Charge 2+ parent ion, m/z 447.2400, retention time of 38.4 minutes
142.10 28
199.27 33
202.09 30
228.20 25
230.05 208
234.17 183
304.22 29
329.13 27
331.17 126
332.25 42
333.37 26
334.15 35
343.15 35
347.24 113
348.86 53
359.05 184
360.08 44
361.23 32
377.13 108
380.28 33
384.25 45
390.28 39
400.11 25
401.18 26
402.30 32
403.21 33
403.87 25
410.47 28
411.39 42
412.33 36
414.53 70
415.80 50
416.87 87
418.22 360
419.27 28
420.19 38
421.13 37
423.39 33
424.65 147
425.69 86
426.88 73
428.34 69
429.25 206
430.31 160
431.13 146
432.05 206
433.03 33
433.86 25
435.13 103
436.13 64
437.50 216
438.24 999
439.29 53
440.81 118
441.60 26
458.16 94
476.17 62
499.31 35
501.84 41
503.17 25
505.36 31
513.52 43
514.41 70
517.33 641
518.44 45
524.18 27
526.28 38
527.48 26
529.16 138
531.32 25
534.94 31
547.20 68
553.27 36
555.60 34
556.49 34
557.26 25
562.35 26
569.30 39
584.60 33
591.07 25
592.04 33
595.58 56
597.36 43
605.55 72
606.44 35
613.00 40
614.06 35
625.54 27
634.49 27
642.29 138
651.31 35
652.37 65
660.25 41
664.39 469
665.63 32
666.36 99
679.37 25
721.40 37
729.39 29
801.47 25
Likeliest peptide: D(cam)GFVALSK (prob. 0.55); (cam)-DGFVALSK (prob. 0.30)
Same sequence; the site is what is uncertain.
Species: Rattus norvegicus | Neutral mass: 892.465 Da
Matched peaks (best match): 234.17 (y2); 347.24 (y3); 418.22 (y4); 517.33 (y5); 664.39 (y6); 721.40 (y7); 230.05 (b2); 377.13 (b3); 476.17 (b4); 547.20 (b5); 660.25 (b6); 401.18 (y4-NH3); 499.31 (y5-H2O); 359.05 (b3-H2O); 458.16 (b4-H2O); 529.16 (b5-H2O); 642.29 (b6-H2O); 729.39 (b7-H2O); 202.09 (a2); 438.24 (parent-H2O^2); 360.08 (b3-H2O iso1); 419.27 (y4 iso1); 518.44 (y5 iso1)

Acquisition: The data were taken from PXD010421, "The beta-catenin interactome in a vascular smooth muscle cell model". The sample derives from Rattus norvegicus. Sample conditions: strain: A10 (ATCC CRL-1476); material: aortic vascular smooth muscle cells; medium: high glucose DMEM with 10% fetal bovine serum; treatment: rabbit serum control pull-down; extract: immunoprecipitate eluate. Digest: trypsin. MS2 spectra: CID, acquired on LTQ Orbitrap Elite. MS2 resolution: low (0.5 m/z tolerance).